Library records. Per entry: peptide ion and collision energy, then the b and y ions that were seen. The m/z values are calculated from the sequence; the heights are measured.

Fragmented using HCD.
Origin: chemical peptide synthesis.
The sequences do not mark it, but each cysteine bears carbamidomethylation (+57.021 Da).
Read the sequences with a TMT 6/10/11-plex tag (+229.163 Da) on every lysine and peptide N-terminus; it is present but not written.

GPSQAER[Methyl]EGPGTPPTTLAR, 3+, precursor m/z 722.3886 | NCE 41
175.119 999 y1
246.156 110 y2
287.192 330 b1
329.698 120 y6^2
359.240 90 y3
378.224 320 y7^2
384.244 50 b2
460.288 110 y4
471.276 360 b3
485.269 100 b7^2
505.785 20 y10^2
549.791 100 b8^2
561.336 90 y5
578.301 150 b9^2
599.335 999 b4
626.828 20 b10^2
655.339 260 b11^2
658.388 350 y6
670.372 679 b5
705.862 919 b12^2
748.397 40 y14^2
754.389 40 b13^2
755.441 939 y7
783.915 100 y15^2
799.415 759 b6
847.945 60 y16^2
853.439 180 b15^2
856.489 70 y8
891.461 70 y17^2
903.963 130 b16^2
913.510 220 y9
939.987 360 y18^2
960.505 60 b17^2
996.023 200 b18^2
1010.563 230 y10
1067.584 400 y11
1196.627 190 y12
1410.718 50 b12

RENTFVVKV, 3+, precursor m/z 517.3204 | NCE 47
118.086 40 y1
193.639 150 b1^2
258.161 110 b2^2
315.182 150 b3^2
365.706 310 b4^2
439.240 460 b5^2
475.344 999 y2
488.774 270 b6^2
515.314 90 b2
538.309 50 b7^2
574.413 659 y3
629.357 60 b3
673.481 190 y4
730.405 130 b4
820.549 40 y5
877.473 230 b5
976.541 110 b6
1075.610 50 b7

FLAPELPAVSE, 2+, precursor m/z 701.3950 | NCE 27
148.060 30 y1
235.092 120 y2
334.161 40 y3
490.323 20 b2
502.251 220 y5
561.360 150 b3
615.335 10 y6
787.455 300 b5
841.430 10 y8
900.539 999 b6
1068.629 240 b8
1167.698 130 b9

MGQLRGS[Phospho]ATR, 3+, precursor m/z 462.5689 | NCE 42
175.119 999 y1
276.167 130 y2
347.204 140 y3
361.211 270 b1
408.242 240 b5^2
418.232 450 b2
436.752 110 b6^2
546.291 639 b3
659.375 140 b4

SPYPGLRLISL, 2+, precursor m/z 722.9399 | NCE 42
132.102 50 y1
219.134 170 y2
317.202 999 b1
386.258 10 y7^2
414.255 40 b2
434.784 20 y8^2
500.793 290 b7^2
557.335 50 b8^2
577.318 569 b3
601.403 40 y5
613.877 40 b9^2
657.393 40 b10^2
731.393 220 b5
844.477 70 b6
868.561 260 y8
1031.625 50 y9
1128.678 330 y10